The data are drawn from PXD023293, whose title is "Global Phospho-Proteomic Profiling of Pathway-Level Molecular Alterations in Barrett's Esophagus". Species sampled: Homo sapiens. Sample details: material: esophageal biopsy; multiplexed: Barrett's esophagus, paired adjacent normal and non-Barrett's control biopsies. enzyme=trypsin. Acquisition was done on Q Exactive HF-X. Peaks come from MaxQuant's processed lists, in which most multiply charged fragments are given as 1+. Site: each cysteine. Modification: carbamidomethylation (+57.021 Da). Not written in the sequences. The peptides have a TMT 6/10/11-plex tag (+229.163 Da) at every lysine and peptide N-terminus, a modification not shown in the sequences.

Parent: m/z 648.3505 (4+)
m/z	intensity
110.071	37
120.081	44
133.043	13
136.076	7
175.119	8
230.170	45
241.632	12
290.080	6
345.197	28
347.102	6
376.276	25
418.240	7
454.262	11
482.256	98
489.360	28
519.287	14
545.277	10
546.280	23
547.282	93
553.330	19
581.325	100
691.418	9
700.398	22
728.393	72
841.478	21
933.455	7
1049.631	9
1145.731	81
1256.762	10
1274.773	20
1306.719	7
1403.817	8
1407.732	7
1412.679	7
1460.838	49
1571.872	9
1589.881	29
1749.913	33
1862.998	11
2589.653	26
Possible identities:
- DHVFLCEGEEPKSDLK [99%]
Molecular formula: C106[13C]12H187N24[15N]3O35S
Share of listed intensity explained: 79%
Bonds covered: 13 of 15
Taxon: Homo sapiens
Order taken from the database: P11-K12, S13-D14
Peak annotations: 376.276 = y1; 489.360 = y2; 691.418 = y4; 1145.731 = y6; 1274.773 = y7; 1403.817 = y8; 1460.838 = y9; 1589.881 = y10; 1749.913 = y11; 1862.998 = y12; 345.197 = b1; 482.256 = b2; 241.632 = b2^2; 581.325 = b3; 728.393 = b4; 841.478 = b5; 1256.762 = y7-H2O; 1571.872 = y10-H2O; 454.262 = a2; 553.330 = a3; 700.398 = a4; 290.080 = int CE; 347.102 = int CEG; 110.071 = imm. H; 120.081 = imm. F; 133.043 = imm. C(cam); 230.170 = cleaved tag